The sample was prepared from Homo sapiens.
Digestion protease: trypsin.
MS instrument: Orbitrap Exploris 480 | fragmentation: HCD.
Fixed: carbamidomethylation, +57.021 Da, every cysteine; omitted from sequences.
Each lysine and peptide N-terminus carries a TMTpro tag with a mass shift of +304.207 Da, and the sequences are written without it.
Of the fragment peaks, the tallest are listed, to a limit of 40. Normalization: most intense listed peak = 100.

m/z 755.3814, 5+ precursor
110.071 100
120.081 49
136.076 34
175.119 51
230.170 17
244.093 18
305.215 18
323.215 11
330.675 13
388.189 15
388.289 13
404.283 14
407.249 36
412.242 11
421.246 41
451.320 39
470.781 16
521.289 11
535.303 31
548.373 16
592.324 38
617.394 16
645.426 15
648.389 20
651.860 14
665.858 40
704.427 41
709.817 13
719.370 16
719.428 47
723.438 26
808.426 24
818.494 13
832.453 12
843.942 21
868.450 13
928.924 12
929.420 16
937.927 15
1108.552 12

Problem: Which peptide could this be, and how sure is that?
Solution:
#1 VVNSHVENFLDGALVLEVDERDQDDEEARR (very strong, 99%)

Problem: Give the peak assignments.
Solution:
175.12,y1
330.68,y5^2+
388.19,y6^2+
709.82,y11^2+
937.93,y15^2+
404.28,b1
617.39,b3
704.43,b4
421.25,b5^2+
470.78,b6^2+
535.30,b7^2+
592.32,b8^2+
665.86,b9^2+
808.43,b12^2+
843.94,b13^2+
928.92,y15-H2O^2+
929.42,y15-NH3^2+
412.24,b5-H2O^2+
244.09,internal EN
110.07,imm H
120.08,imm F
305.22,tag ion

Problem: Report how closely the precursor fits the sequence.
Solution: The error is +2.2 ppm relative to the theoretical m/z of 755.3798.